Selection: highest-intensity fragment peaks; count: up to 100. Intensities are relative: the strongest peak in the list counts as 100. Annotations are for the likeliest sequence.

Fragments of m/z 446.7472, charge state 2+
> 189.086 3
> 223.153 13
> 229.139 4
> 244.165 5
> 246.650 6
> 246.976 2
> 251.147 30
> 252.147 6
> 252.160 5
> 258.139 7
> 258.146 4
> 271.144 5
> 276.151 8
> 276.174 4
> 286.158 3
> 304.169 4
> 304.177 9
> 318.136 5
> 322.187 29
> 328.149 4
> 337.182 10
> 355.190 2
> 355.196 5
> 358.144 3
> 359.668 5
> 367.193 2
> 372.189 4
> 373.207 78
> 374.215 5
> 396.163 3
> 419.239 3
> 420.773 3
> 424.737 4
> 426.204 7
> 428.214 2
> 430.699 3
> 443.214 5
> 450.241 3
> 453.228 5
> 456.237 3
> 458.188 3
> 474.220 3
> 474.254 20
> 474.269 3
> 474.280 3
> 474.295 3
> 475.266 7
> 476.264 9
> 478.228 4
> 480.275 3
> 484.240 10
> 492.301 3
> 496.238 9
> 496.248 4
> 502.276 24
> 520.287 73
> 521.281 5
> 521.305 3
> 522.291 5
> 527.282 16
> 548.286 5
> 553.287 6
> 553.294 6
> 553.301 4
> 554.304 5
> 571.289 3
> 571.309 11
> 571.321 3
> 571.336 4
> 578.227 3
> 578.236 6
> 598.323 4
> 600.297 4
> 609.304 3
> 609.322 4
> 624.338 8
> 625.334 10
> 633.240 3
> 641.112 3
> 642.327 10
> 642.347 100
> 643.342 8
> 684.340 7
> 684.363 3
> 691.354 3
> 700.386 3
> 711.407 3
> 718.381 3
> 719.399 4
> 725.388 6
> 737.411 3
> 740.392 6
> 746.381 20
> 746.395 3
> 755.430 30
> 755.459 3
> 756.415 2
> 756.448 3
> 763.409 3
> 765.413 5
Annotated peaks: 276.151 (y2 +EK) | 373.207 (y3 +P) | 474.254 (y4 +T) | 571.309 (y5 +P) | 286.158 (y5^2+) | 642.347 (y6 +A) | 755.430 (y7 +L) | 251.147 (b2 +HL) | 322.187 (b3 +A) | 419.239 (b4 +P) | 520.287 (b5 +T) | 746.381 (b7 +PE) | 258.146 (y2-H2O) | 355.196 (y3-H2O) | 456.237 (y4-H2O) | 553.301 (y5-H2O) | 624.338 (y6-H2O) | 737.411 (y7-H2O) | 304.177 (b3-H2O) | 502.276 (b5-H2O) | 223.153 (a2) | 328.149 (TPE internal)
Suggested sequence: HLAPTPEK (0.99)
Calculated monoisotopic mass: 891.4814 Da; Explained intensity: 57%; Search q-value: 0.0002; Protein: 50S ribosomal protein L14e (NEF87_001853, A0ABY6HPX6); Protein positions: 49-56; Taxon: Candidatus Lokiarchaeum; Neutral mass: 891.480 Da; Residues whose order the peaks leave open: none

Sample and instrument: The sample analysed here came from Candidatus Lokiarchaeum ossiferum. Conditions of this sample: material: formaldehyde-crosslinked cell lysate; treatment: IgG beads (control); extract: immunoprecipitation, on-bead digest. The sample was digested using trypsin. The instrument in this experiment was timsTOF HT.